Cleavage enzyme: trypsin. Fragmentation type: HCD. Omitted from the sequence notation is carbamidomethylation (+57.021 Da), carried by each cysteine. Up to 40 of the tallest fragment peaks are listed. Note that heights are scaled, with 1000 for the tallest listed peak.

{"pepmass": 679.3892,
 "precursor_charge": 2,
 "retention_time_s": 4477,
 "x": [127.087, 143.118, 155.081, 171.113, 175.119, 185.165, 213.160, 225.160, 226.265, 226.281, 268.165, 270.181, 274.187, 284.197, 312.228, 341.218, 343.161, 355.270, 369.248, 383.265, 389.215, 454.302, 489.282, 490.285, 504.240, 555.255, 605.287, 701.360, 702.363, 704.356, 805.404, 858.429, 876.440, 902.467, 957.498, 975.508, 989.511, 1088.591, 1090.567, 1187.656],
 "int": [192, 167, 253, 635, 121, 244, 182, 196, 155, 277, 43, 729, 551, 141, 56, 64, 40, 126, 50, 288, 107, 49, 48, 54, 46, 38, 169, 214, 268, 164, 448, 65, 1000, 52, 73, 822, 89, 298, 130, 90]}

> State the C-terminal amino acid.
Residue: arginine (R).

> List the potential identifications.
* VAVIVATVTDDVR: confident

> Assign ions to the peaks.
{"y1": 175.119, "y2": 274.187, "y3": 389.215, "y4": 504.240, "y5": 605.287, "y6": 704.356, "y7": 805.404, "y8": 876.440, "y9": 975.508, "y10": 1088.591, "y11": 1187.656, "b2": 171.113, "b3": 270.181, "b4": 383.265, "y8-H2O": 858.429, "y9-H2O": 957.498, "a2": 143.118, "a4": 355.270, "VI-CO internal": 185.165, "VI internal": 213.160, "AVI internal": 284.197, "VIV internal": 312.228}

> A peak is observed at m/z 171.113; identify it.
The ion b2 accounts for m/z 171.113: the first 2 residues (VA), charge 1+.